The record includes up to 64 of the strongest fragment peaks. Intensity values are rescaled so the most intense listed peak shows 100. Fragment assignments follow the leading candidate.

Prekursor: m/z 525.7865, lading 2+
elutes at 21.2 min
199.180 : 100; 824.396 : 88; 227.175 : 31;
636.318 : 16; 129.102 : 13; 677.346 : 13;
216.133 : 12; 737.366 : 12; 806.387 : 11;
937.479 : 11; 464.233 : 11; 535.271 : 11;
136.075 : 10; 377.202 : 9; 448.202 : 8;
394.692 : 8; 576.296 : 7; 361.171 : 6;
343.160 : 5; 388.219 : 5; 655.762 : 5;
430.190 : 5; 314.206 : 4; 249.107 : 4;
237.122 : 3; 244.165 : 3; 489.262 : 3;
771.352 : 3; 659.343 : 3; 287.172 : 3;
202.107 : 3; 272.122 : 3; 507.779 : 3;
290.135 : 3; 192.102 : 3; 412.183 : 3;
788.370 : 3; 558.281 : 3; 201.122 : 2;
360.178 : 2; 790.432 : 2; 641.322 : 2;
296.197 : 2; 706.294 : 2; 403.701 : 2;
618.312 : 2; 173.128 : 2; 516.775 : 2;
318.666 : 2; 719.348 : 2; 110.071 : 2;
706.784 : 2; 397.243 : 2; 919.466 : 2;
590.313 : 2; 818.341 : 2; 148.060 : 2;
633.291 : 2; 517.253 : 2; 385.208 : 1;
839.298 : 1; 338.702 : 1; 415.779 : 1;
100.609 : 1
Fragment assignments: 148.060 is y1 +E, 249.107 is y2 +T, 377.202 is y3 +K, 464.233 is y4 +S, 535.271 is y5 +A, 636.318 is y6 +T, 318.666 is y6^2+, 737.366 is y7 +T, 824.396 is y8 +S, 937.479 is y9 +I, 227.175 is b2 +II, 314.206 is b3 +S, 360.178 is y3-NH3, 618.312 is y6-H2O, 719.348 is y7-H2O, 806.387 is y8-H2O, 403.701 is y8-H2O^2+, 919.466 is y9-H2O, 296.197 is b3-H2O, 397.243 is b4-H2O, 199.180 is a2, 516.775 is precursor-H2O^2+, 173.128 is int. IS-CO, 201.122 is int. IS, 216.133 is int. SK, 272.122 is int. STT-H2O, 287.172 is int. ASK, 290.135 is int. STT, 361.171 is int. STTA, 388.219 is int. TASK
Candidates:
1. IISTTASKTE - 99%
Calculated mass: 1049.5605 Da | Mass error: -1.9 ppm | Backbone bonds with an ion: 9 of 9 | Source protein: Vesicle-associated membrane protein-associated protein B/C (VAPB, O95292) | Protein's organism: Homo sapiens | Precursor neutral mass: 1049.558 Da | Stretches of unproven order: none

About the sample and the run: Material from Homo sapiens was analysed. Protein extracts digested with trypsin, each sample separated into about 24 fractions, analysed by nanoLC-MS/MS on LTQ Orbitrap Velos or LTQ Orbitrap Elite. Fragmentation mode: HCD.